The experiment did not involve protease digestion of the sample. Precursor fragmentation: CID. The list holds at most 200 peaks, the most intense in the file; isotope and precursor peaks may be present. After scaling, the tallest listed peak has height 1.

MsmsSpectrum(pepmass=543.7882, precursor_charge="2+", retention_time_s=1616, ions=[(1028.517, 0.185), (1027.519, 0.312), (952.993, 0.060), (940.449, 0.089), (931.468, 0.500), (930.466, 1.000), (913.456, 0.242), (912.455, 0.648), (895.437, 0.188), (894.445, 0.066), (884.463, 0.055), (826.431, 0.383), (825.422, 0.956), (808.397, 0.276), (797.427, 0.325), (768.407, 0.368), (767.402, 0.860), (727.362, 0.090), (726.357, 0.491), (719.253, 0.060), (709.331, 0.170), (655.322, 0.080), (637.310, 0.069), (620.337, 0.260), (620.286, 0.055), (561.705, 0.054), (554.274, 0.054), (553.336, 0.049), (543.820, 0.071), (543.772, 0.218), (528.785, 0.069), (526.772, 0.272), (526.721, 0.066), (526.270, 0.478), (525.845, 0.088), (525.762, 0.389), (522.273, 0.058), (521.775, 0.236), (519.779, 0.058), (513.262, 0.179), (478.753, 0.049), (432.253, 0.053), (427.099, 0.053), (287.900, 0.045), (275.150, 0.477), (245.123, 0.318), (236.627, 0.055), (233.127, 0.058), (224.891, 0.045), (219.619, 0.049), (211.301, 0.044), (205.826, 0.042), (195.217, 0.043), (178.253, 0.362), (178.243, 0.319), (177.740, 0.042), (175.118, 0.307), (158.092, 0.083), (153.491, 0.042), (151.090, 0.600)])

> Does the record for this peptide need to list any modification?
No.

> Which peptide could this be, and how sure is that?
RYFSTAVSR (confident)

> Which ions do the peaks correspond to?
175.118 y1, 432.253 y4, 620.337 y6, 767.402 y7, 930.466 y8, 554.274 b4, 655.322 b5, 726.357 b6, 825.422 b7, 912.455 b8, 158.092 y1-NH3, 245.123 y2-NH3, 637.310 b5-H2O, 709.331 b6-NH3, 808.397 b7-NH3, 894.445 b8-H2O, 895.437 b8-NH3, 797.427 a7, 884.463 a8, 727.362 b6 13C, 768.407 y7 13C, 826.431 b7 13C, 913.456 b8 13C, 931.468 y8 13C

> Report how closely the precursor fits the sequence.
theoretical_mz=543.7882; error=+0.1 ppm.

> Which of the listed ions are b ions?
b4, b5, b6, b7 and b8.